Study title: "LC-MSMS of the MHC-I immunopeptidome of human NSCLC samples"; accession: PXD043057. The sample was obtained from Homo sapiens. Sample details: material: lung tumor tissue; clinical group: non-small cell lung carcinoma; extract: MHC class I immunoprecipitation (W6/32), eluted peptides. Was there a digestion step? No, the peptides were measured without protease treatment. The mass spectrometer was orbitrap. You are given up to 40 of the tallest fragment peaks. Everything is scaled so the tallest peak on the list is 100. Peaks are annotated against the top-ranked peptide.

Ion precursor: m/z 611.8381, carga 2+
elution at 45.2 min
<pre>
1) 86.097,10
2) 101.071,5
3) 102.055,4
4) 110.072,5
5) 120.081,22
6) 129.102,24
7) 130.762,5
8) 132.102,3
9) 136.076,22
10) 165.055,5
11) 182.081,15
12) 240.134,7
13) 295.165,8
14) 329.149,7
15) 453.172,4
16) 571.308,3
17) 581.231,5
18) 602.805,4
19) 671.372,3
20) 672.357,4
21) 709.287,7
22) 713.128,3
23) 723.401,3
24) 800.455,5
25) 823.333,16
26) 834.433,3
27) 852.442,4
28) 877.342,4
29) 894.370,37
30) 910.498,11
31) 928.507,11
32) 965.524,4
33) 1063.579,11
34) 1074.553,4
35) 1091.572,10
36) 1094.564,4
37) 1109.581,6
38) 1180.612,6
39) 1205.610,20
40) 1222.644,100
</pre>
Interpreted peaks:
86.097  Imm-L/I
101.071  Imm-Q
102.055  Imm-E
132.102  y1
136.076  Imm-Y
240.134  b2-H2O
295.165  y2
571.308  b5
672.357  b6
723.401  y6
800.455  b7
834.433  y7-H2O
852.442  y7
910.498  b8-H2O
928.507  b8
965.524  y8
1063.579  a9
1074.553  b9-NH3
1091.572  b9
1094.564  y9
Interpretation: KELEATKQYL (confidence 99%)
Modified residues: none; Elemental formula: C55H91N13O18; Precursor mass error: +0.9 ppm; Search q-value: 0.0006; Measured neutral mass: 1221.662 Da